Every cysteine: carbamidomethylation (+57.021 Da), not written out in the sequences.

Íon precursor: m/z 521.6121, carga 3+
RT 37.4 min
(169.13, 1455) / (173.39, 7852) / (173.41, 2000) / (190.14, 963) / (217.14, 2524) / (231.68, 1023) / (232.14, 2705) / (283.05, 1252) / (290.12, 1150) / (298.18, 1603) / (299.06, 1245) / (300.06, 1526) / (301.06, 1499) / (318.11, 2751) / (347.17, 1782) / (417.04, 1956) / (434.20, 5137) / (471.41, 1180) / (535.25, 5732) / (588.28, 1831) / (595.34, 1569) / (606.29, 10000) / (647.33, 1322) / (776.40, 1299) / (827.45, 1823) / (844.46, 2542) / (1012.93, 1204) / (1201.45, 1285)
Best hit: IMTTLLNGLATSN(deam)GR, 0.98
Monoisotopic mass: 1561.8134 Da
Mass error: +0.7 ppm
Backbone bonds with an ion: 7 of 14
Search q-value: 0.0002
From protein: Beta-ketoadipyl-CoA thiolase (pcaF2, A0A0D8FSY7)
Protein positions: 352-366
Neutral mass: 1561.814 Da
Residues whose order the peaks leave open: I1-N7, G14-R15
Fragment ions:
- 232.14: y2
- 347.17: y3
- 434.20: y4
- 535.25: y5
- 606.29: y6
- 776.40: y8
- 844.46: b8
- 588.28: y6-H2O
- 217.14: a2

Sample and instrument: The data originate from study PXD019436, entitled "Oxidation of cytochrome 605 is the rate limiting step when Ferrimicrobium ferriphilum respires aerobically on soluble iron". This sample is of Ferrimicrobium acidiphilum DSM 19497 origin. Sample conditions: run type: fraction series; strain: DSM 19497; material: cells; fraction: basic reverse phase fraction 05. For digestion, trypsin was used. The mass spectrometer used was Orbitrap Fusion, with HCD as the fragmentation method.